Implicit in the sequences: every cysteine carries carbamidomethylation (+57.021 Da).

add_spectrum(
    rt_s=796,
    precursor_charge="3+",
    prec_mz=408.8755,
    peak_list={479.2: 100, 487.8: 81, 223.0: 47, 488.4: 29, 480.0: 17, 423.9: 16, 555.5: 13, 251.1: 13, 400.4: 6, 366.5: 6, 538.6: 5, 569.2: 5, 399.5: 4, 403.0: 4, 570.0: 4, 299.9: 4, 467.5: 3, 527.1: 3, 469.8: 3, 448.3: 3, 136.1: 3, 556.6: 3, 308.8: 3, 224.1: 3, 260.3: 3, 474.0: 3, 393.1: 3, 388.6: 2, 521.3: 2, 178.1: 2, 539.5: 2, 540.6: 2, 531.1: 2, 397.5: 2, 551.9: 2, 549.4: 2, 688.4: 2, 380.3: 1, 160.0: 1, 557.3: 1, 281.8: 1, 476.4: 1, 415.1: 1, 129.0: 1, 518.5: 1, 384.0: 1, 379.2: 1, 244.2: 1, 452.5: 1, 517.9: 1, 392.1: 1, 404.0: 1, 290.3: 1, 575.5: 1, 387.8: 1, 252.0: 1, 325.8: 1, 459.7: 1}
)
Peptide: SYQDDEVIKK [0.99]
Elemental formula: C53H85N13O20; Monoisotopic mass: 1223.6034 Da; Precursor error: +1.1 ppm; Matched intensity: 63%; Protein match: HAMP domain-containing protein (FXB42_14350, A0A5D0WIV4); Position in protein: 203-212; Protein's organism: Acetobacterium wieringae; Measured neutral mass: 1223.605 Da
Peak assignments:
ion	m/z
Imm-Y	136.1
a2+	223.0
b2+	251.1
y5++	308.8
y6++	366.5
parent-H2O+++	403.0
y7++	423.9
y8-H2O++ or y8-NH3++	479.2
y8++	487.8

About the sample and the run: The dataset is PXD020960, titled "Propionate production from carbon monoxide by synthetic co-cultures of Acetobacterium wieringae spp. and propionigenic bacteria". The study covers Acetobacterium wieringae and Anaerotignum neopropionicum DSM 3847. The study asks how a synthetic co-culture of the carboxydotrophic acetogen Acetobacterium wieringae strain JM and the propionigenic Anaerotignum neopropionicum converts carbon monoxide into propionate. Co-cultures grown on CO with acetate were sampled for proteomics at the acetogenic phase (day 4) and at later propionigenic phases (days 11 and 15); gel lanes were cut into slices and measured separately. Proteins were subjected to digestion with trypsin. The peptide ions were fragmented by CID; the mass spectrometer was LTQ Orbitrap. The fragment scans are low resolution (about ±0.5 m/z).